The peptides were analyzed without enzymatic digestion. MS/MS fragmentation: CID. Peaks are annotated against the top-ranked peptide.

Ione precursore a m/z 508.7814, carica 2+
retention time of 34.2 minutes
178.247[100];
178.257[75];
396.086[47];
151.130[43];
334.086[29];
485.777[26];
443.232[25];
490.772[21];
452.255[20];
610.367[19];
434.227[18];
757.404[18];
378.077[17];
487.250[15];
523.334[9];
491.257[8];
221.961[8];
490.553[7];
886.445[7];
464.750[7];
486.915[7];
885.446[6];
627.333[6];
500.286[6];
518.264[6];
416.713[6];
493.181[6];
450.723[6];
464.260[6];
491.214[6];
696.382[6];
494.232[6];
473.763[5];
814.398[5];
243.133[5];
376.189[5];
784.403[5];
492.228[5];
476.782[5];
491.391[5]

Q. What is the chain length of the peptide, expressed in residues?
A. 9 residues long.

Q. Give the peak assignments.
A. 494.232 = y4, 523.334 = b5, 610.367 = b6 +S, 757.404 = b7 +M[Oxidation], 885.446 = b8 +Q, 443.232 = b8(2+), 243.133 = y2-NH3, 464.260 = y8-H2O(2+), 464.750 = y8-NH3(2+), 434.227 = b8-H2O(2+), 476.782 = parent-CH4SO(2+), 886.445 = b8 iso1

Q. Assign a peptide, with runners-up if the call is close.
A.
  APVRVSM[Oxidation]QL - 99%